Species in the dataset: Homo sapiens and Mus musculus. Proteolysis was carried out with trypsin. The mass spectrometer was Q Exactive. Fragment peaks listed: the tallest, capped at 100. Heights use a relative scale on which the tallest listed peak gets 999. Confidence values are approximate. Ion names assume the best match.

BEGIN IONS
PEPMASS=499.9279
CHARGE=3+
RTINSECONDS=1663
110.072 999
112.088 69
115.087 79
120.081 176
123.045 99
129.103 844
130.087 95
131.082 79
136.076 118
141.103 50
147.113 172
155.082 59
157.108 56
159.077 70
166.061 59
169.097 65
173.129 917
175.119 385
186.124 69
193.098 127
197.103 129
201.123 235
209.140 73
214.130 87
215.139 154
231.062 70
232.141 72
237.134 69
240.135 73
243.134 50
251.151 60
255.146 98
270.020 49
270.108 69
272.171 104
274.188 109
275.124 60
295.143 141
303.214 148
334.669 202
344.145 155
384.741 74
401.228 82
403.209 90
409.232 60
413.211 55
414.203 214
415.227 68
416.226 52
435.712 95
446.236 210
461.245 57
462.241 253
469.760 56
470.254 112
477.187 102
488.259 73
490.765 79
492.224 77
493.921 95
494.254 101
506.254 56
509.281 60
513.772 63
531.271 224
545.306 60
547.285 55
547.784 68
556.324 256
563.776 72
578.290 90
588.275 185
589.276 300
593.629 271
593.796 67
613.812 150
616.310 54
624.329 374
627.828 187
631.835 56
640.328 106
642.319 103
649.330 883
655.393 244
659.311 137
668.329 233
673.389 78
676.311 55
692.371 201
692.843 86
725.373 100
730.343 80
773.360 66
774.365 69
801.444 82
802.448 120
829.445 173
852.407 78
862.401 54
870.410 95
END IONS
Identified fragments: [(110.072, "imm H"), (112.088, "imm R-NH3"), (157.108, "y1-H2O"), (173.129, "a2"), (175.119, "y1"), (201.123, "b2"), (446.236, "y4"), (461.245, "y8-H2O²⁺"), (470.254, "y8²⁺"), (493.921, "prec-H2O³⁺"), (494.254, "prec-NH3³⁺"), (513.772, "y9²⁺"), (545.306, "y5"), (578.290, "y10²⁺"), (613.812, "y11²⁺"), (640.328, "y12-H2O²⁺"), (649.330, "y12²⁺"), (655.393, "y6-H2O"), (802.448, "y7")]
ID: TVAAESHEKVPSSR
Match confidence: firm, 99%
Other possibilities: none close
Molecular formula: C62H104N20O23 | Error: +2.4 ppm | Backbone bonds with an ion: 9 of 13 | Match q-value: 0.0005 | Protein match: Unconventional myosin-IXb (MYO9B, Q13459) | Location: 1132-1145 | Observed mass: 1496.762 Da